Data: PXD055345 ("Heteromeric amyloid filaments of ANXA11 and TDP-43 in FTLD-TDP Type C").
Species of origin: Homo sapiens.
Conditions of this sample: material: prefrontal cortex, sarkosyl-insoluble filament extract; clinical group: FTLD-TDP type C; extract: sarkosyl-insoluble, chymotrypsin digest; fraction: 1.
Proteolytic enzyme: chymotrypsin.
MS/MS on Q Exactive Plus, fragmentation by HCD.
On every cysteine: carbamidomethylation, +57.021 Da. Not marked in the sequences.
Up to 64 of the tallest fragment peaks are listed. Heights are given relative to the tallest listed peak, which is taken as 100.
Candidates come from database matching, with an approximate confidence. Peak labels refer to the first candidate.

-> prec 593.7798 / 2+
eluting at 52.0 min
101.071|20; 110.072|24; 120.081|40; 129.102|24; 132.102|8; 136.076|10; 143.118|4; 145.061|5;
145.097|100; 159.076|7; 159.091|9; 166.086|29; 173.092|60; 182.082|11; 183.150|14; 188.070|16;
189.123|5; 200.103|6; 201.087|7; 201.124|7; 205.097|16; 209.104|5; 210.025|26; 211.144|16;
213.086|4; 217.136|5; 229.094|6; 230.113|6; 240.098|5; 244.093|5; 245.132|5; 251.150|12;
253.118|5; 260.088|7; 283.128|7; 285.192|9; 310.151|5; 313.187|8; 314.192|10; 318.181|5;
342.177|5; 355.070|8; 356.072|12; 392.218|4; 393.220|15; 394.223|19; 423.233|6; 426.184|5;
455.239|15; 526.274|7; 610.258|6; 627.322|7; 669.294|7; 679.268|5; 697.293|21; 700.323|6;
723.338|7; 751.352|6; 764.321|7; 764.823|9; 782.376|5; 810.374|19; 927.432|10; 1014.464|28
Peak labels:
101.071: imm. Q
110.072: imm. H
145.097: a2
159.091: imm. W
173.092: b2
205.097: y1
260.088: int(SGD)
310.151: int(TAH)
318.181: y2
423.233: int(TAHI)
426.184: b9-H2O²⁺
455.239: y3
526.274: y4
627.322: y5
927.432: y8
1014.464: y9
Shortlist:
* TASGDQTAHIW, 0.99
Mods: none
Formula: C51H75N15O18
Theoretical neutral mass: 1185.5415 Da
Precursor mass error: +3.0 ppm
Taxon: Homo sapiens
Measured neutral mass: 1185.545 Da